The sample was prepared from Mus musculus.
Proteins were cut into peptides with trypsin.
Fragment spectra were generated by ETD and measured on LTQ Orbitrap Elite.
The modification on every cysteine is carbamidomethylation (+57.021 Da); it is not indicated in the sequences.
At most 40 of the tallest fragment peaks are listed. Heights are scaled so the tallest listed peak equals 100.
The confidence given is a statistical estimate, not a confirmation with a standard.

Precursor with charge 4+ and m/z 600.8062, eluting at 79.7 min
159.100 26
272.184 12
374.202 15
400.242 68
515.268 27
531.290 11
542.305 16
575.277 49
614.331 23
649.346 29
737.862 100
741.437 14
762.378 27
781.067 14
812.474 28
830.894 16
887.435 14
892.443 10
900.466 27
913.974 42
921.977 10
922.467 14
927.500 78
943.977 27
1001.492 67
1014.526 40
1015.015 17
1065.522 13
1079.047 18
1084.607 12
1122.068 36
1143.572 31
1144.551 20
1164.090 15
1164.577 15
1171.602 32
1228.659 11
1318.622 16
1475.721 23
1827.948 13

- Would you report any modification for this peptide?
  Modifications to report: none.

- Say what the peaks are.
  c13^2+ 737.862, c8 927.500, z3 400.242, c18^2+ 1001.492, c5 575.277, z16^2+ 913.974, c9 1014.526, c20^2+ 1122.068, z7 812.474, z20^3+ 762.378, z4 515.268, c17^2+ 943.977, z1 159.100, z11^2+ 614.331, z13+H 1475.721, z9^2+ 542.305, c12 1318.622, c15^2+ 830.894, c3 374.202, z6 741.437, c16^2+ 887.435, z16+H 1827.948, c19^2+ 1065.522, z9+H 1084.607, z2 272.184, y4 531.290, z11+H 1228.659

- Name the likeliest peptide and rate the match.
  VEQNSRPVSCSGRDALLDQIR (prob. 0.99)

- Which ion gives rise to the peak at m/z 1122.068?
  The peak at m/z 1122.068 is c20^2+: the first 20 residues (VEQNSRPVSCSGRDALLDQI), charge 2+.